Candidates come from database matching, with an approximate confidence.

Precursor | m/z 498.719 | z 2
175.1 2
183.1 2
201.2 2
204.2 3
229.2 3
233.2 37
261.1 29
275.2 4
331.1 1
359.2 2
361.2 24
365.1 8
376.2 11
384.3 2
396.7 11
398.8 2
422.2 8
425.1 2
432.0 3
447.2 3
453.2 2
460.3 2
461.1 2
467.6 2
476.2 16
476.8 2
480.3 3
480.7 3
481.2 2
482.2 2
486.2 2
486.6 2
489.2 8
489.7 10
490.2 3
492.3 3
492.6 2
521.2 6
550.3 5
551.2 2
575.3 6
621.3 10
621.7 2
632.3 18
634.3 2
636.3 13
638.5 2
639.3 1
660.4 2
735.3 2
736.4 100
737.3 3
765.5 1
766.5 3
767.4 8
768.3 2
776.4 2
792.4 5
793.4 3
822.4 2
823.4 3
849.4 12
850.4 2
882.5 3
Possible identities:
#1 FGC[Carbamidomethyl]GVDWR [0.99]
Modifications: carbamidomethylation on C3
Share of listed intensity explained: 33%
Cleavages seen: 7 of 7
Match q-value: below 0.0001
Source protein: leucine--tRNA ligase (AB1Y20_009959, A0AB34K324)
Organism: Prymnesium parvum
Assignments:
- 175.1: y1
- 361.2: y2
- 365.1: b3
- 396.7: y6^2+
- 422.2: b4
- 476.2: y3
- 489.7: precursor-18^2+
- 521.2: b5
- 575.3: y4
- 632.3: y5
- 636.3: b6
- 792.4: y6
- 793.4: y6 isotope
- 822.4: b7
- 849.4: y7
- 850.4: y7 isotope

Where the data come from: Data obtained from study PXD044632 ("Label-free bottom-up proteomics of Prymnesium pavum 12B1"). The sample was obtained from Prymnesium parvum. Conditions of this sample: strain: 12B1; material: lyophilized cell pellet; extract: tryptic peptides (urea/SDS lysate). Protein cleavage by trypsin. Instrument: Orbitrap Fusion; fragmentation: CID. Fragment masses are of low resolution, good to about 0.5 m/z.